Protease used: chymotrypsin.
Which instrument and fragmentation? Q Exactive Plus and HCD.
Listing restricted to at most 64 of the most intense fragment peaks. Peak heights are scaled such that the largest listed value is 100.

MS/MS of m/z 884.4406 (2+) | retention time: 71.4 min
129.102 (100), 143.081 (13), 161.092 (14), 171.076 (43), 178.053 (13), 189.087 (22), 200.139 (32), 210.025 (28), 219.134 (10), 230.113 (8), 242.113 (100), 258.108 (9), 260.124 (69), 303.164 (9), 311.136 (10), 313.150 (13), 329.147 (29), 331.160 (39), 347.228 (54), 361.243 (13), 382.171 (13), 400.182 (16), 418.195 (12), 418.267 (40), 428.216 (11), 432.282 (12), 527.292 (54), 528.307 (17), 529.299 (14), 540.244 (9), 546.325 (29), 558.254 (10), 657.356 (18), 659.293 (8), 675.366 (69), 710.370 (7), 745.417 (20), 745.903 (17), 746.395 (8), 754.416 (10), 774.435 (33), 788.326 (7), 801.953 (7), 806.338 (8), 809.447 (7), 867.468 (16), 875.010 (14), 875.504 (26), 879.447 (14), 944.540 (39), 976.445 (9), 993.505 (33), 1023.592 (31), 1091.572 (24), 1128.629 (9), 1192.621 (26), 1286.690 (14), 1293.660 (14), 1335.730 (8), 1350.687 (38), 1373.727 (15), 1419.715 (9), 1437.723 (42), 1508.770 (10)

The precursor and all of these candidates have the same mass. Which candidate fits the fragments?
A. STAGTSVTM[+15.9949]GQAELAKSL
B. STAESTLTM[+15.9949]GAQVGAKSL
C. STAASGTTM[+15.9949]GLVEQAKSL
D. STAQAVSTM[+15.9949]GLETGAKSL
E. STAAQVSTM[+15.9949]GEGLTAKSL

The answer is C, STAASGTTM[+15.9949]GLVEQAKSL. b and y ions with a match: 8 for A, 6 for B, 17 for C, 6 for D and 8 for E.

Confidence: almost certain
Peak identities: 242.11 [b3-H2O]; 675.37 [y6]; 260.12 [b3]; 347.23 [y3]; 171.08 [b2-H2O]; 1437.72 [y14]; 418.27 [y4]; 331.16 [b4]; 944.54 [y9]; 1350.69 [y13]; 774.44 [y7]; 200.14 [internal AK]; 329.15 [internal EQA]; 546.33 [y5]; 1192.62 [y11]; 1091.57 [y10]; 189.09 [b2]; 657.36 [y6-H2O]; 400.18 [b5-H2O]; 1373.73 [y14-CH4SO]; 529.30 [y5-NH3]; 161.09 [a2]; 1293.66 [y12]; 1286.69 [y13-CH4SO]; 313.15 [b4-H2O]; 143.08 [internal AA]; 418.20 [b5]; 428.22 [internal VEQA]; 311.14 [internal EQA-H2O]; 1508.77 [y15]; 558.25 [b7-H2O]; 219.13 [y2]; 258.11 [internal EQ]; 1128.63 [y11-CH4SO]; 1419.72 [y14-H2O]; 303.16 [a4]; 976.45 [b11-H2O]; 659.29 [b8-H2O]; 230.11 [internal AAS]; 806.34 [b9-H2O]